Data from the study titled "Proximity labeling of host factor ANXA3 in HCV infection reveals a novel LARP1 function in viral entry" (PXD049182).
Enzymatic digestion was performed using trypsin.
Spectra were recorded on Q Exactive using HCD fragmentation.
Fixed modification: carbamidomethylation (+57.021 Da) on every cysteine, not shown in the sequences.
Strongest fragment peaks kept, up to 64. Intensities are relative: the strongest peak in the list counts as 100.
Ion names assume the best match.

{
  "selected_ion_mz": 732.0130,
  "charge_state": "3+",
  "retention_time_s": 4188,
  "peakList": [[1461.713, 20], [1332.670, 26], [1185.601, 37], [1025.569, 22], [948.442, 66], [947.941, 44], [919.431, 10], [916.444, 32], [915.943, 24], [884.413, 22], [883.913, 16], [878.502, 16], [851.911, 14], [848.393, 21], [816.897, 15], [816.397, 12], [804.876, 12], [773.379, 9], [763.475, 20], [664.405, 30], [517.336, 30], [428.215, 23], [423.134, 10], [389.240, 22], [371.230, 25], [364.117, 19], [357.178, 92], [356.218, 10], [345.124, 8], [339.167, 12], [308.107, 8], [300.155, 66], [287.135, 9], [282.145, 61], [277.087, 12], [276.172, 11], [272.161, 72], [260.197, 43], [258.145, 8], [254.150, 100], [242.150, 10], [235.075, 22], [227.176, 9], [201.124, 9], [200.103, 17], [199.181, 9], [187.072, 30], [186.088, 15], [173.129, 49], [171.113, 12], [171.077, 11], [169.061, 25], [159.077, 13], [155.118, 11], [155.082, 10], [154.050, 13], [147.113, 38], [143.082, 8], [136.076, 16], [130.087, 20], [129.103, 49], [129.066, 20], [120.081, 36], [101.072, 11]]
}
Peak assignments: {"101.072": "int. GA-CO", "120.081": "F immonium", "129.066": "int. GA", "129.103": "y1-H2O", "130.087": "y1-NH3", "143.082": "int. AA", "147.113": "y1", "159.077": "a2", "169.061": "b2-H2O", "171.113": "int. IG", "173.129": "int. SI-CO", "187.072": "b2", "200.103": "int. GAA", "201.124": "int. SI", "235.075": "int. SM(ox)", "242.150": "int. IGA", "258.145": "int. KE", "260.197": "y2", "272.161": "a3", "276.172": "int. FK", "277.087": "int. M(ox)E", "282.145": "b3-H2O", "287.135": "int. GAAS", "300.155": "b3", "308.107": "int. FC", "339.167": "b4-H2O", "357.178": "b4", "364.117": "int. SM(ox)E", "371.230": "y3-H2O", "389.240": "y3", "423.134": "int. CFD", "428.215": "b5", "517.336": "y4", "664.405": "y5", "763.475": "y6", "804.876": "y12++", "816.397": "y13-CH4SO++", "816.897": "y13-CH4SO++ isotope", "848.393": "y13++", "851.911": "y14-CH4SO++", "878.502": "y7", "883.913": "y14++", "884.413": "y14++ isotope", "915.943": "y16-CH4SO++", "916.444": "y16-CH4SO++ isotope", "919.431": "y15++", "947.941": "y16++", "948.442": "y16++ isotope", "1025.569": "y8", "1185.601": "y9", "1332.670": "y10", "1461.713": "y11"}
Top hit: (ac)-GSIGAASM(ox)EFCFDVFKELK, almost certain, 99%
Modified residues: acetylation on the N-terminus and oxidation on M8 | Elemental formula: C98H148N22O31S2 | Calculated monoisotopic mass: 2193.0122 Da | Error: +2.3 ppm | Protein: Ovalbumin (SERPINB14, P01012) | Precursor neutral mass: 2193.017 Da